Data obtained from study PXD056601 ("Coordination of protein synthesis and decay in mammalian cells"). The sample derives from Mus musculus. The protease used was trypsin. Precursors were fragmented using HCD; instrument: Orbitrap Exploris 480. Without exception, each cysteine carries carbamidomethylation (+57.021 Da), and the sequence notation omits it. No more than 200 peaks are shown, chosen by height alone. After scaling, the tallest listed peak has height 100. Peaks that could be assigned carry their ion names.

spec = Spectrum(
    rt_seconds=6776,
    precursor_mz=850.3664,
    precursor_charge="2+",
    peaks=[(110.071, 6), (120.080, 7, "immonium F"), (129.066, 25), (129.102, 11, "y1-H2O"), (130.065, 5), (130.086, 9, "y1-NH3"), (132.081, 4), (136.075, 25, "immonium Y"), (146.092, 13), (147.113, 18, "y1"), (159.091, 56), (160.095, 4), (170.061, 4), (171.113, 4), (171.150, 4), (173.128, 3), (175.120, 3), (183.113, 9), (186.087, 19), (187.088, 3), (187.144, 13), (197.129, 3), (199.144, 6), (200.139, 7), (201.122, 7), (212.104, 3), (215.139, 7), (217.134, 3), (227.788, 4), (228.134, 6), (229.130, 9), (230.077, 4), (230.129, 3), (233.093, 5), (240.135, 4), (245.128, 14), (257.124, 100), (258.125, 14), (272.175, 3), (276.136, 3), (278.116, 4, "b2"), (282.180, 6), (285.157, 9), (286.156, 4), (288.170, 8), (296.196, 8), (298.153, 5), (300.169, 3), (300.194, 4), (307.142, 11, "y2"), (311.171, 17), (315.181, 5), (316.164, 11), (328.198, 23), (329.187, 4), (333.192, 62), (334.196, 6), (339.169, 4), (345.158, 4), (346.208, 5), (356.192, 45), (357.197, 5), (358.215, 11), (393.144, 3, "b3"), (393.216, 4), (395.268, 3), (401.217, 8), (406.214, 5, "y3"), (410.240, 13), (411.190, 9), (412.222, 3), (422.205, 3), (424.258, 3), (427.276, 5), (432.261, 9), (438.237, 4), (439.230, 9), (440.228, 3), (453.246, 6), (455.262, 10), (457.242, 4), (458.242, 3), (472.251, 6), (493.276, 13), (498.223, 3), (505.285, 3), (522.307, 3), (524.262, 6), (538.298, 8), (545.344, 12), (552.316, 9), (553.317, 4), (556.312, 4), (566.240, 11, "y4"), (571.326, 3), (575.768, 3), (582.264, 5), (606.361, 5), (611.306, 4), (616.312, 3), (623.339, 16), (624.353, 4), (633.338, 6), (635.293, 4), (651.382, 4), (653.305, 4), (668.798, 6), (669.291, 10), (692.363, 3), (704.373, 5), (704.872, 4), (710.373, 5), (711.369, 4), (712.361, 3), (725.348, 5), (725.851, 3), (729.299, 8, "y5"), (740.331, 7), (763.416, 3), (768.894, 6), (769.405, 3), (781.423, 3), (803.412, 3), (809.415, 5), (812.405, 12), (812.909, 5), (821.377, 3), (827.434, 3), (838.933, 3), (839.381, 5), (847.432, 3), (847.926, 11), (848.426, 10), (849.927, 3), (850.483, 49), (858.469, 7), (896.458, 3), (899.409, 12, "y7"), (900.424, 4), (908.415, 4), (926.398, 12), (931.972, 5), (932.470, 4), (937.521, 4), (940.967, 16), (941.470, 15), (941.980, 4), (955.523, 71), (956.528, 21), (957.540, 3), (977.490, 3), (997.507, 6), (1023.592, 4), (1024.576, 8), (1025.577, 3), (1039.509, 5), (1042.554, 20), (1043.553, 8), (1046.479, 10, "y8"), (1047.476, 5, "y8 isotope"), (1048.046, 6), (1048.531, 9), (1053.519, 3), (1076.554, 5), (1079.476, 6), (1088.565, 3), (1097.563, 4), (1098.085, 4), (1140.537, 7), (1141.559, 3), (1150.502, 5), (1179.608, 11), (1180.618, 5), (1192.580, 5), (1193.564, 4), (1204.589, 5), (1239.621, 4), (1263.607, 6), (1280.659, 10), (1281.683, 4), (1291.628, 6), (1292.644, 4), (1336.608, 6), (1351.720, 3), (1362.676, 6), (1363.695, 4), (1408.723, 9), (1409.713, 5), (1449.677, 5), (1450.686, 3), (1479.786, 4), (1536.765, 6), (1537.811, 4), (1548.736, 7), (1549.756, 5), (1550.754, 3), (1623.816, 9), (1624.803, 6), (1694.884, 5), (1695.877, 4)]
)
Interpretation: YNDNFFGLYCVCK
How sure: fairly high
Mass error: +0.7 ppm; Explained intensity: 8%; Backbone bonds with an ion: 9 of 12; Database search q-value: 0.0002; Protein's organism: Mus musculus
Apparently also in the isolation window: AGQVVTIWASGAGATHSPPTDLVWK (3+, m/z 850.44): b2 129.066, b3 257.124, y2 333.192, b4 356.192, y3 432.261, b5 455.262, y4 545.344, y7 858.469, y8 955.523, y9 1042.554, y10 1179.608, y11 1280.659, y13 1408.723, y16 1623.816